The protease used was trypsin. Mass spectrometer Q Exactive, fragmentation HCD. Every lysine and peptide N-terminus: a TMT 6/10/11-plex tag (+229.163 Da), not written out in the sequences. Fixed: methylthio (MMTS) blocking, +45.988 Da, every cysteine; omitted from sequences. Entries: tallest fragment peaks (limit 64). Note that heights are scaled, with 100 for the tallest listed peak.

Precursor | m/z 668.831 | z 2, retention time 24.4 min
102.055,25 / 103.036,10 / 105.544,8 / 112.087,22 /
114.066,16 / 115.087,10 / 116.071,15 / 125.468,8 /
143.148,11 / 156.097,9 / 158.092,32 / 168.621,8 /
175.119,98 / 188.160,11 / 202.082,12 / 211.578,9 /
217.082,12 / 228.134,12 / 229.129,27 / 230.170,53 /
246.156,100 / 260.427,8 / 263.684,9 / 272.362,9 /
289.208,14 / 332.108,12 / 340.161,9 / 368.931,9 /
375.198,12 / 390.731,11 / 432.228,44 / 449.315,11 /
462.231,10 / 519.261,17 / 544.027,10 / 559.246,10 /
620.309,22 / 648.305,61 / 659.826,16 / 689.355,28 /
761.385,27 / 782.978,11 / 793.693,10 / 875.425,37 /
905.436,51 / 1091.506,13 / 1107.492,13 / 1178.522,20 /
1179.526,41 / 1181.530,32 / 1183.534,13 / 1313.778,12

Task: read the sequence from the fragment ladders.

A precursor at m/z 668.831 with charge 2+ means a neutral mass of 1335.647 Da.

y ladder, read from the C-terminal end, beginning with water plus a proton (19.018):
y1 175.119: +156.101 = R
y2 246.156: +71.037 = A
y3 375.198: +129.042 = E
y4 462.231: +87.033 = S
y6 689.355: +227.124 = perhaps A + R, or L/I + N, or Q + V (order unknown)
y8 905.436: +216.081 = perhaps D + T, or E + S (order unknown)
Mass difference, last y ion to MH+: 431.22 = perhaps D + S, after taking off the terminal +229.16 (order unknown)

In the b series, reading runs from the N-terminus and begins at a proton (1.007):
b2 432.228: +431.221 = perhaps A + M, or D + S, after taking off the terminal +229.16 (order unknown)
b3 519.261: +87.033 = S
b4 648.305: +129.044 = E
b5 761.385: +113.080 = L/I
b6 875.425: +114.040 = N
b8 1091.506: +216.081 = perhaps D + T, or E + S (order unknown)
The last b ion falls 227.14 short of MH+ minus water, which corresponds to perhaps A + R, or L/I + N, or Q + V (order unknown)

These steps get as far as [gap 431.221]SELNSEAR, leaving the gaps open. Any L could be I.

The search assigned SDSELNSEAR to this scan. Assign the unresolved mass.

(+229.16)-SD accounts for the 431.221 gap (calc. 431.222).
Its calculated mass is 1335.647 Da, and the precursor gives 1335.647.

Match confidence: confident
Identified fragments:
  102.06 immonium E
  112.09 immonium R-NH3
  158.09 y1-NH3
  175.12 y1
  202.08 int. NS
  217.08 int. SE
  228.13 int. LN
  229.13 y2-NH3
  230.17 tag ion
  246.16 y2
  289.21 a1
  332.11 int. DSE
  375.20 y3
  432.23 b2
  462.23 y4
  519.26 b3
  559.25 y5-NH3
  620.31 a4
  648.31 b4
  659.83 precursor-H2O²⁺
  689.36 y6
  761.39 b5
  875.43 b6
  905.44 y8
  1091.51 b8